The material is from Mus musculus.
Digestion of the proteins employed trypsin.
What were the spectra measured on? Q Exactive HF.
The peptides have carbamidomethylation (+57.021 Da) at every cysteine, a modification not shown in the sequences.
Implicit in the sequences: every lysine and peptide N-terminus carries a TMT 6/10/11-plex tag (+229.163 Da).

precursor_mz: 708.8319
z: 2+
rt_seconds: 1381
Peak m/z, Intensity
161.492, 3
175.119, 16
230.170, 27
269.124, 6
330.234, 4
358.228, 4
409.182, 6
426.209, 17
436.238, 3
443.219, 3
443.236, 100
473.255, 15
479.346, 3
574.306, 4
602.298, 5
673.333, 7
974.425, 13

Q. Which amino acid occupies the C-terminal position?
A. That is arginine (R).

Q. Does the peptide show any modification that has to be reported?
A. None to report.

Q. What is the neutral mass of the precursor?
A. The expression (m/z − 1.00728) × 2 evaluates to 1415.649 Da.

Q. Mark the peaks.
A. 443.236 y4+; 230.170 tag ion; 426.209 y4-NH3+; 175.119 y1+; 473.255 b2+; 974.425 b7+; 673.333 b4+; 269.124 internal-PGN; 602.298 b3+; 330.234 a1+; 574.306 a3+; 358.228 b1+

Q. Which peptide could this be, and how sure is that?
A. QDEAEGDPGNR (secure)

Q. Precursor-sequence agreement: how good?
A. The deviation from the calculated m/z of 708.8313 is +0.9 ppm.